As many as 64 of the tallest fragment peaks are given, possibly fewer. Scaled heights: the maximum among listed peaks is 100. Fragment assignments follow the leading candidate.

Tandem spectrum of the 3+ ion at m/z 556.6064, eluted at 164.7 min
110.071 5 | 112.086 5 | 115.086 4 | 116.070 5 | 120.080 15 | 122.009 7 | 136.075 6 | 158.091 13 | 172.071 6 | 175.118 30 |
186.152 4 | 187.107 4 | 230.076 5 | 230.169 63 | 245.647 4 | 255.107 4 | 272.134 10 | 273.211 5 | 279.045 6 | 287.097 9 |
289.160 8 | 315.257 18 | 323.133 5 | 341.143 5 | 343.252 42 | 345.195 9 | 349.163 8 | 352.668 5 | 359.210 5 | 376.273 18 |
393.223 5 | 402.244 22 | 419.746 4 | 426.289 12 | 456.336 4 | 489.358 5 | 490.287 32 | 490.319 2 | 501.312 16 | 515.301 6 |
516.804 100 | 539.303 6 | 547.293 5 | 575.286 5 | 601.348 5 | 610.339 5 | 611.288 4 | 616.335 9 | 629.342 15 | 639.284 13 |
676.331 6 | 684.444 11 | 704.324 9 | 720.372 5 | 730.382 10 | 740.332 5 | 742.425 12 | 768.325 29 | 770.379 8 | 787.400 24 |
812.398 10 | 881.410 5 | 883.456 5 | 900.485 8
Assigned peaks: 112.086 = imm R-NH3 | 158.091 = y1-NH3 | 172.071 = int(GN) | 175.118 = y1 | 230.076 = int(ND) | 230.169 = whole tag | 272.134 = y2-NH3 | 279.045 = int(C[Methylthio]E) | 287.097 = int(GND) | 289.160 = y2 | 315.257 = a1 | 343.252 = b1 | 402.244 = y3 | 426.289 = b2-CH4SO | 490.287 = b2 | 501.312 = y4 | 575.286 = b3-CH4SO | 611.288 = a3 | 616.335 = y5 | 639.284 = b3 | 704.324 = b4-CH4SO | 730.382 = y6 | 740.332 = a4 | 768.325 = b4 | 770.379 = y7-NH3 | 787.400 = y7 | 881.410 = b5 | 883.456 = y8-NH3 | 900.485 = y8
Peptide: [TMT6plex]-LM[Oxidation]C[Methylthio]ELGNDVINR
Chance of being right: 99%
Modifications: a TMT 6/10/11-plex tag on the N-terminus, oxidation on M2 and methylthio (MMTS) blocking on C3; Chemical formula: C65[13C]4H119N18[15N]O22S3; Monoisotopic mass: 1666.8044 Da; Intensity explained: 57%; Bond coverage: 11 of 11; Precursor neutral mass: 1666.797 Da

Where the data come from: Species listed for the study: Mus musculus and Rattus norvegicus. The peptides come from proteins digested with trypsin. The mass spectrometer was Q Exactive HF.